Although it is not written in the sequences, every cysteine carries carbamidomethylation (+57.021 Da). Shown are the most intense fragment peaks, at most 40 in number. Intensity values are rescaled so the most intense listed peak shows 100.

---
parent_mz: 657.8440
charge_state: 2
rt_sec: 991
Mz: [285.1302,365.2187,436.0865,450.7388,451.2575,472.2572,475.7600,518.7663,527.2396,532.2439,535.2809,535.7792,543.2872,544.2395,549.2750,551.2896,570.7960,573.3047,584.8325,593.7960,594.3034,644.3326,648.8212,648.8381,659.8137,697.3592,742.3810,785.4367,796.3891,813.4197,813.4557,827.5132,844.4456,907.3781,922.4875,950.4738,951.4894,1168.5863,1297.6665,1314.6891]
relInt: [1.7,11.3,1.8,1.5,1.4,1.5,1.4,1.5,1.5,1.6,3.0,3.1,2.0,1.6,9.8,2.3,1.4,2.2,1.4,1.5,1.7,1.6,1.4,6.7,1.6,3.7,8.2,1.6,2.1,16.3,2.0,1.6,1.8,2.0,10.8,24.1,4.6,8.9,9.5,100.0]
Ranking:
* RISDAAQAHFAK - confident, 99%
Modifications: none | Calculated mass: 1313.6840 Da | Precursor mass error: -8.0 ppm | Intensity explained: 78% | Protein's organism: Escherichia coli | Measured neutral mass: 1313.673 Da | Cleavage: one end was not made by the enzyme | Stretches of unproven order: R1-D4, A6-Q7
Peak annotations:
  365.2187 y3
  573.3047 y5
  472.2572 b4
  543.2872 b5
  742.3810 b7
  813.4197 b8
  950.4738 b9
  549.2750 b10^2
  1168.5863 b11
  570.7960 y11-H2O^2
  796.3891 b8-NH3
  922.4875 a9
  648.8381 precursor-H2O^2
  1314.6891 precursor

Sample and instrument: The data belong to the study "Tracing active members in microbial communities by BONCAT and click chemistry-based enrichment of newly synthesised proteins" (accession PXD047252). Species in the dataset: Saccharomyces cerevisiae and Escherichia coli str. K-12 substr. W3110. The study develops a workflow to enrich newly synthesised proteins labelled by BONCAT (azidohomoalanine) using click chemistry and streptavidin affinity capture for metaproteomics. It was tested on a mixture of AHA-labelled E. coli shifted from glucose to lactose and unlabelled yeast. It was then applied to a laboratory biogas reactor community shifted from glucose to ethanol. Sample details: extract: newly synthesised protein eluate (amino acid-blocked streptavidin beads). The proteins underwent trypsin digestion. Data were collected on Bruker Daltonics timsTOF series.